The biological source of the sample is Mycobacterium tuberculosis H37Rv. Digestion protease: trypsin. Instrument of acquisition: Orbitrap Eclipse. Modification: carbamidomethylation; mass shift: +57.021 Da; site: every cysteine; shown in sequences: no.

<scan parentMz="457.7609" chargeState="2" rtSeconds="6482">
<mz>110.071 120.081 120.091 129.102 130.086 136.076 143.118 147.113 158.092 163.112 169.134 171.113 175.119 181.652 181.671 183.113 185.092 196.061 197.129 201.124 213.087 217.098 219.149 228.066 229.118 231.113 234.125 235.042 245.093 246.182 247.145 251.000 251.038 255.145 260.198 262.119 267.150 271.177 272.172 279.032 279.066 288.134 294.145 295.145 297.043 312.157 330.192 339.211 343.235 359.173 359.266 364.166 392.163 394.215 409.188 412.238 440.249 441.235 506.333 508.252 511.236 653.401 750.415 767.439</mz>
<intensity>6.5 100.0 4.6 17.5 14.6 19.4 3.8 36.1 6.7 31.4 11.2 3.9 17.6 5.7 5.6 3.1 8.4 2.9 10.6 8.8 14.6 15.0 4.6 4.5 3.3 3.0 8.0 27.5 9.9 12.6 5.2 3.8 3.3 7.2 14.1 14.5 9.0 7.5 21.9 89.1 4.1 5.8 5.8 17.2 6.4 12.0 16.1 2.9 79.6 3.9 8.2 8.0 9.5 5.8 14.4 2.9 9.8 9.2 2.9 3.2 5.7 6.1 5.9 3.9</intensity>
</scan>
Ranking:
1) FNFFVLK [99%]
Modifications: none | Molecular formula: C48H67N9O9 | Monoisotopic mass: 913.5062 Da | Precursor mass error: +1.2 ppm | Intensity explained: 32% | Bond coverage: 6 of 6 | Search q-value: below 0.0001 | Order taken from the database: none
Matched peaks: 147.113 [y(1)+] | 260.198 [y(2)+] | 359.266 [y(3)+] | 506.333 [y(4)+] | 653.401 [y(5)+] | 767.439 [y(6)+] | 262.119 [b(2)+] | 409.188 [b(3)+] | 129.102 [y(1)-H2O+] | 130.086 [y(1)-NH3+] | 750.415 [y(6)-NH3+] | 245.093 [b(2)-NH3+] | 392.163 [b(3)-NH3+] | 234.125 [a(2)+] | 394.215 [int. FFV] | 508.252 [int. NFFV] | 120.081 [immonium F]